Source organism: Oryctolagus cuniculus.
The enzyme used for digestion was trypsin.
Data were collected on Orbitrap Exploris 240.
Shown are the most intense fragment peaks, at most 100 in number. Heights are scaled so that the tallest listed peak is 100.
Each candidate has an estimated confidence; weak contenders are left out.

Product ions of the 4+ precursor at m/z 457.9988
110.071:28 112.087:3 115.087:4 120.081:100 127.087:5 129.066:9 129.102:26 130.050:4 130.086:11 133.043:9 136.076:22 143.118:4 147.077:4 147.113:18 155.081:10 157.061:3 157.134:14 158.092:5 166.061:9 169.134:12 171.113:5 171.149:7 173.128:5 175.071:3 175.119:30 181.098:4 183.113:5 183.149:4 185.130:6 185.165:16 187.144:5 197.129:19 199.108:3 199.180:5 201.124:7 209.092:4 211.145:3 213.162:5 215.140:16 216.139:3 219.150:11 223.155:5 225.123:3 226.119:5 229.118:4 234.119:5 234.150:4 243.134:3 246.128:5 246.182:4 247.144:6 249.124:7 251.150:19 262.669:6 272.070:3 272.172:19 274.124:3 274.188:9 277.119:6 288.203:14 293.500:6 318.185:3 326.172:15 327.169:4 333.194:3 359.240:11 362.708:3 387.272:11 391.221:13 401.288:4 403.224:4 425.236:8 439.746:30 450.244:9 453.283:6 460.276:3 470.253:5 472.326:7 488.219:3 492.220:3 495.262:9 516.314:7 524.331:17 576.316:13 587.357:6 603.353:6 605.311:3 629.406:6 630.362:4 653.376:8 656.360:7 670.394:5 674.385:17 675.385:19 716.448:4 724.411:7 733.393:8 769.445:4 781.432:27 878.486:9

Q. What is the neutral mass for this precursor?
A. Neutral mass = 4 × (m/z − 1.00728) = 1827.966 Da.

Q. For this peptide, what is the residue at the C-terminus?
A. That is arginine (R).

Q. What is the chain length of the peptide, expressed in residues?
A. Its length is 16 residues.

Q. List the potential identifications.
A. IHPVEVFEPGAEHIVR (0.99)

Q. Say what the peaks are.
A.
120.08 immonium F
175.12 y1
439.75 y8 2+
110.07 immonium H
781.43 y7
251.15 b2
675.39 b6
197.13 PV internal
524.33 y4
185.17 IV-CO internal
326.17 PVE internal
391.22 y7 2+
576.32 b5
169.13 PV-CO internal
219.15 VF-CO internal
387.27 y3
155.08 PG internal
274.19 y2
129.07 GA internal
495.26 y9-H2O 2+
878.49 y8
653.38 y5
201.12 VE-CO internal
249.12 FE-CO internal
724.41 y6
277.12 FE internal
247.14 VF internal
262.67 y4 2+
293.50 y8 3+
226.12 PGA internal
213.16 IV internal
223.16 a2
158.09 y1-NH3
127.09 PG-CO internal
229.12 VE internal
112.09 immonium R-NH3
492.22 PGAEH internal
318.19 y5-H2O 2+
362.71 y6 2+

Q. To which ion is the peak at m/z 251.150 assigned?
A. m/z: 251.150 | Ion: b2 | Description: the first 2 residues (IH), charge 1+

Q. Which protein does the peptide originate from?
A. Neural cell adhesion molecule L1-like protein (CHL1, G1SLX1), residues 1050 to 1065.

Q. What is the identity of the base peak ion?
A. m/z 120.081 = immonium F; the immonium ion of phenylalanine.